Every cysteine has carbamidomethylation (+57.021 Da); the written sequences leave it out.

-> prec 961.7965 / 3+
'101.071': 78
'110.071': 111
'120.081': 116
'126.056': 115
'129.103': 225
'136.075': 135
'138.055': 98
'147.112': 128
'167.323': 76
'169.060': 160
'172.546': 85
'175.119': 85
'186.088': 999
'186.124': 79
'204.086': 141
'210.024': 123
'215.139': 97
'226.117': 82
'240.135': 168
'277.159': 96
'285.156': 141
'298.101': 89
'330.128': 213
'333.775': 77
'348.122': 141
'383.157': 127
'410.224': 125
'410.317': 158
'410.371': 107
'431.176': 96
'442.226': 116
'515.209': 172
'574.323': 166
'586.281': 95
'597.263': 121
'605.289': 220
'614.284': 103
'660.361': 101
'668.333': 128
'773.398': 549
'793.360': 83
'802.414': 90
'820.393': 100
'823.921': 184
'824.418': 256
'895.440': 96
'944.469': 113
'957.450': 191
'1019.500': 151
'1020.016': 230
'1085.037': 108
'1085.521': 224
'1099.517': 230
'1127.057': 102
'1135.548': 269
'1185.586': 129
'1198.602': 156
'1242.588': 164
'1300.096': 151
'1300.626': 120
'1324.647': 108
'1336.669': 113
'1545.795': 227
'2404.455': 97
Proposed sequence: ANVDDVTMDYLTPLHVAAHCGNVATAK - 0.99
Chemical formula: C123H195N35O41S2; Precursor mass error: -0.5 ppm; Cleavages seen: 16 of 26; Source protein: Ankyrin (DPMN_032706, A0A9D4RKC4)
Assignments: 147.112 is y1; 660.361 is y7; 820.393 is y8; 957.450 is y9; 1099.517 is y11; 1198.602 is y12; 668.333 is y13++; 1545.795 is y15; 773.398 is y15++; 823.921 is y16++; 1019.500 is y19++; 1085.037 is y20++; 1135.548 is y21++; 1242.588 is y23++; 1300.096 is y24++; 186.088 is b2; 285.156 is b3; 515.209 is b5; 614.284 is b6; 129.103 is y1-H2O; 1127.057 is y21-NH3++; 169.060 is b2-NH3; 383.157 is b4-NH3; 597.263 is b6-NH3; 586.281 is a6; 215.139 is internal LT; 330.128 is internal VDD; 348.122 is internal TMD; 431.176 is internal DDVT; 110.071 is H immonium; 136.075 is Y immonium; 824.418 is y16++ M+1

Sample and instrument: Organism: Dreissena rostriformis bugensis. Conditions of this sample: material: digestive gland. Digestion protease: trypsin. The mass spectrometer used for acquisition was Q Exactive HF-X.